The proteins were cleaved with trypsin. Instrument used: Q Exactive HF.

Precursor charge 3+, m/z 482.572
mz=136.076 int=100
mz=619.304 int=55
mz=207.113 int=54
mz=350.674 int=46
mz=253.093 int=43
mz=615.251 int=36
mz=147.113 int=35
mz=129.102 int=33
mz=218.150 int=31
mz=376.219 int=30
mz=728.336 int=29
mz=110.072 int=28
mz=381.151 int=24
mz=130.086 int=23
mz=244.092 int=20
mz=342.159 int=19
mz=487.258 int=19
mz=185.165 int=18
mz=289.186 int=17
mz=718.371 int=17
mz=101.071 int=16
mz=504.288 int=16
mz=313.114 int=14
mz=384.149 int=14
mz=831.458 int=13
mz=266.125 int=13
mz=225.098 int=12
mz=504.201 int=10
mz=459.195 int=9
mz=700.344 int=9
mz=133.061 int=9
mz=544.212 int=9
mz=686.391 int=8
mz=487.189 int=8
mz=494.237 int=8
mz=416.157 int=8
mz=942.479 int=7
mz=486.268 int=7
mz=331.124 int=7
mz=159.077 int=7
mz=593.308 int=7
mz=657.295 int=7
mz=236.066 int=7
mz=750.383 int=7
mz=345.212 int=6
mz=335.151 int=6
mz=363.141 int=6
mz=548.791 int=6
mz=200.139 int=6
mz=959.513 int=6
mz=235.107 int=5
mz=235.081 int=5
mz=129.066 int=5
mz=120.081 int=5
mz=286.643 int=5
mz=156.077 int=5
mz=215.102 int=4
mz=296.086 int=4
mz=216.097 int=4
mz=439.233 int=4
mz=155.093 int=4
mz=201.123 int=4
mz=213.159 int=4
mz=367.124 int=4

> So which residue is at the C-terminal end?
Residue: lysine (K).

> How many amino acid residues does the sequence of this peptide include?
Residues: 13.

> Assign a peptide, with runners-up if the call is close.
AYDHQLVDQSAAK
Confidence in the match: 0.99
Next best: n/a

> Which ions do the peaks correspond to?
imm(Q) 101.071, imm(H) 110.072, y1-H2O 129.102, y1-NH3 130.086, imm(Y) 136.076, y1 147.113, SA internal 159.077, LV-CO internal 185.165, y2-H2O 200.139, y2-NH3 201.123, a2 207.113, LV internal 213.159, VD internal 215.102, QS internal 216.097, y2 218.150, DH-CO internal 225.098, b2 235.107, DQ internal 244.092, DH internal 253.093, HQ internal 266.125, y3 289.186, DQS-H2O internal 313.114, DQS internal 331.124, y4 376.219, DHQ internal 381.151, YDH internal 416.157, a4 459.195, y5-H2O 486.268, b4 487.189, DHQL internal 494.237, YDHQ internal 544.212, y10++ 548.791, b5 615.251, y6 619.304, a6 700.344, y7 718.371, b6 728.336, y8 831.458, y9-NH3 942.479, y9 959.513

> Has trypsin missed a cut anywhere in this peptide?
No missed cleavages.

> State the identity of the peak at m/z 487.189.
m/z 487.189 represents b4, namely the first 4 residues (AYDH), charge 1+.